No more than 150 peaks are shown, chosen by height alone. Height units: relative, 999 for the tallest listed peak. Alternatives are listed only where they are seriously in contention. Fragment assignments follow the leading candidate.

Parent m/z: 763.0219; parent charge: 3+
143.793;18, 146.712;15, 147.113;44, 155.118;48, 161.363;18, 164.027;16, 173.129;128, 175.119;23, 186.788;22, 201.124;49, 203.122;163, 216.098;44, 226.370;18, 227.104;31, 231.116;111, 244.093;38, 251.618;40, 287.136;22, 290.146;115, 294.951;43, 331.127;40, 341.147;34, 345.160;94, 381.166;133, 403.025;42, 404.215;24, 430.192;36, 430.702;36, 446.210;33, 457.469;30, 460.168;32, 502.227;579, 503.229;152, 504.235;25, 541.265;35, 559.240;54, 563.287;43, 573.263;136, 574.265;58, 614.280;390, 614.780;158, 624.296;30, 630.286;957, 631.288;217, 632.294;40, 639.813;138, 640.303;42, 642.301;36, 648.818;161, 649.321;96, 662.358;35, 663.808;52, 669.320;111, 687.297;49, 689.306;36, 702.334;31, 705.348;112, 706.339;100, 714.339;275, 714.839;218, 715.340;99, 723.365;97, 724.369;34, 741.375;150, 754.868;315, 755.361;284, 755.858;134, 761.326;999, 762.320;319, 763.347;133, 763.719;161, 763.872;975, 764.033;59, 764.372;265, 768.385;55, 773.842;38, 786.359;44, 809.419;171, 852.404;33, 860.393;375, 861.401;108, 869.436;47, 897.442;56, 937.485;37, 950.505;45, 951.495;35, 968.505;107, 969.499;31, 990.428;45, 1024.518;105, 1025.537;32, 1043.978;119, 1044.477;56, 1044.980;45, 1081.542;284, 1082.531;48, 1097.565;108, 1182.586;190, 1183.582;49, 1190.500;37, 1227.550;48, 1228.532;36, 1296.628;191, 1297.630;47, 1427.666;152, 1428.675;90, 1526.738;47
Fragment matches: 175.119 y1+, 290.146 y2+, 502.227 y4+, 251.618 y4++, 573.263 y5+, 287.136 y5++, 630.286 y6+, 761.326 y7+, 381.166 y7++, 860.393 y8+, 430.702 y8++, 1190.500 y11+, 773.842 y14++, 1043.978 y19++, 201.124 b2+, 541.265 b5+, 741.375 b7+, 869.436 b8+, 968.505 b9+, 1427.666 b13+, 1526.738 b14+, 624.296 b6-H2O+, 723.365 b7-H2O+, 852.404 b8-NH3+, 950.505 b9-H2O+, 173.129 a2+, 203.122 VM-CO internal, 216.098 NT internal, 227.104 PE internal, 231.116 VM internal, 244.093 EN internal, 331.127 ESN internal, 341.147 PEN internal, 430.192 VESN internal, 460.168 ESNE internal, 669.320 PENTVQ internal, 503.229 y4+ 13C, 504.235 y4+ 13C2, 574.265 y5+ 13C, 631.288 y6+ 13C, 632.294 y6+ 13C2, 724.369 b7-H2O+ 13C, 861.401 y8+ 13C, 1044.477 y19++ 13C, 1044.980 y19++ 13C2, 1428.675 b13+ 13C
Proposed sequence: SLPENTVQVESNEVMGAPDDR (99%)
Modified residues: none
Share of listed intensity explained: 47%
Bonds covered: 13 of 20
Protein match: Leucine-rich repeat flightless-interacting protein 1 (LRRFIP1, Q32MZ4)
Position in protein: 380-400
Organism: Homo sapiens
Observed mass: 2286.044 Da

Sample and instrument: Species of origin: Homo sapiens. Fragmentation used: HCD.